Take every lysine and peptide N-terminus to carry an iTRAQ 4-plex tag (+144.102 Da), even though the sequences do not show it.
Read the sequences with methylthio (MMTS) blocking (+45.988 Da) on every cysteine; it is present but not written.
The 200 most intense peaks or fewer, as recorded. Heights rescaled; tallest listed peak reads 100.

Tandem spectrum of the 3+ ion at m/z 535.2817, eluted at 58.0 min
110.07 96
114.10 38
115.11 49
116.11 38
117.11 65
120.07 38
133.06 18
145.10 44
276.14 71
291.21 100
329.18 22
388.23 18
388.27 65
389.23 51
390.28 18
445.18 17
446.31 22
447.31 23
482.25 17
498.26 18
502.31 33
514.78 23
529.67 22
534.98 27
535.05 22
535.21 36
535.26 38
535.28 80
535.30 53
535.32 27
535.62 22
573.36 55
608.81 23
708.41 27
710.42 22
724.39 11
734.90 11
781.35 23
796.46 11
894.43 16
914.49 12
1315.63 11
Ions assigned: 291.21 y1; 388.27 y2; 781.35 y5; 894.43 y6; 276.14 b1; 389.23 b2; 502.31 b3; 573.36 b4; 710.42 b5; 535.28 precursor^3; 114.10 tag reporter; 115.11 tag reporter; 116.11 tag reporter; 117.11 tag reporter
Proposed peptide: MILAHLCDEPK
How sure: firm, 99%
Also possible: nothing close
PTMs: only the fixed ones
Chemical formula: C64[13C]6H118N16[15N]2O18S3
Calculated monoisotopic mass: 1602.8176 Da
Mass error: +3.6 ppm
Bonds covered: 8 of 10
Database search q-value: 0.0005
Neutral mass: 1602.823 Da

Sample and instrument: The sample originates from Arabidopsis thaliana. Root membrane proteins were digested with trypsin, labelled with iTRAQ 4-plex and fractionated by SCX. LC-MS/MS ran on a Waters Q-TOF Premier (replicate 1) or an AB SCIEX TripleTOF 5600 (replicates 2 and 3). Sample conditions: material: root; fraction: SCX fraction 48. Proteins were digested with trypsin. Data were collected on TripleTOF 5600.